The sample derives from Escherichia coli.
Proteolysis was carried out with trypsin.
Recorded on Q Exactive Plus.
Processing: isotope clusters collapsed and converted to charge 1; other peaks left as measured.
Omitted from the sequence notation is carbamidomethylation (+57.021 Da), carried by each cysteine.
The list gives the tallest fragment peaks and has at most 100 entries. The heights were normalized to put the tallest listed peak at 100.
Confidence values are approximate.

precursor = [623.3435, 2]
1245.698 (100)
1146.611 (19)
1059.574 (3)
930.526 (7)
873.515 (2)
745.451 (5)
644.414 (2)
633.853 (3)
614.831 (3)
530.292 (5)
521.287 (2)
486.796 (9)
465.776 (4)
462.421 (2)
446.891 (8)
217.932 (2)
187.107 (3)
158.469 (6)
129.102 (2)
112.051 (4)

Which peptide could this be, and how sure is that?
VSEGQTVRLEK
Reliability: confident, 99%

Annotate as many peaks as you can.
1146.611 = y10; 930.526 = y8; 530.292 = y9++; 745.451 = y6; 465.776 = y8++; 187.107 = b2; 1059.574 = y9; 614.831 = p-NH3++; 129.102 = y1-H2O; 873.515 = y7; 644.414 = y5; 521.287 = y9-H2O++

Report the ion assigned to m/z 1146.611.
The signal at m/z 1146.611 is annotated y10: the last 10 residues (SEGQTVRLEK), charge 1+.

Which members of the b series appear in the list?
b2.

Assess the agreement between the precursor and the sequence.
Against the calculated m/z of 623.3435, the error is 0.0 ppm.